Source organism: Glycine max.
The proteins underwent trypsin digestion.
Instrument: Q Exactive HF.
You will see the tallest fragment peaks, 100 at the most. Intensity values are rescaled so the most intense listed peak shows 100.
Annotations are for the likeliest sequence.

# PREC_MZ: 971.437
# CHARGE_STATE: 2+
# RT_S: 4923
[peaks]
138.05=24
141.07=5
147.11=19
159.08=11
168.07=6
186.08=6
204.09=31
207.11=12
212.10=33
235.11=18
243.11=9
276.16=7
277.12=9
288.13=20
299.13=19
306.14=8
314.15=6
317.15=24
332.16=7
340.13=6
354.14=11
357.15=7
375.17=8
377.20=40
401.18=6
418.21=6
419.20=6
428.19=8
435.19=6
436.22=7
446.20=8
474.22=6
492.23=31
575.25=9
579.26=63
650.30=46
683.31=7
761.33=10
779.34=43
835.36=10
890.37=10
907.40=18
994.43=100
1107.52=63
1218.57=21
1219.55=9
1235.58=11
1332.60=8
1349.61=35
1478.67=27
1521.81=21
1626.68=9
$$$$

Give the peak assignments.
141.07 is b2-H2O, 147.11 is y1, 159.08 is b2, 207.11 is internal-SF-CO, 212.10 is b3-H2O, 235.11 is internal-SF, 243.11 is internal-NQ, 276.16 is y2, 277.12 is internal-FE, 288.13 is internal-ASF-H2O, 299.13 is b4-H2O, 306.14 is internal-ASF, 317.15 is b4, 377.20 is y3, 435.19 is internal-ASFE, 446.20 is b5-H2O, 474.22 is y4-H2O, 492.23 is y4, 575.25 is b6-H2O, 579.26 is y5, 650.30 is y6, 761.33 is y7-H2O, 779.34 is y7, 835.36 is b8, 890.37 is y8-NH3, 907.40 is y8, 994.43 is y9, 1107.52 is y10, 1218.57 is y11-NH3, 1235.58 is y11, 1332.60 is y12-NH3, 1349.61 is y12, 1478.67 is y13

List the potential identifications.
ASASFENQLSQEASDTEK [very strong]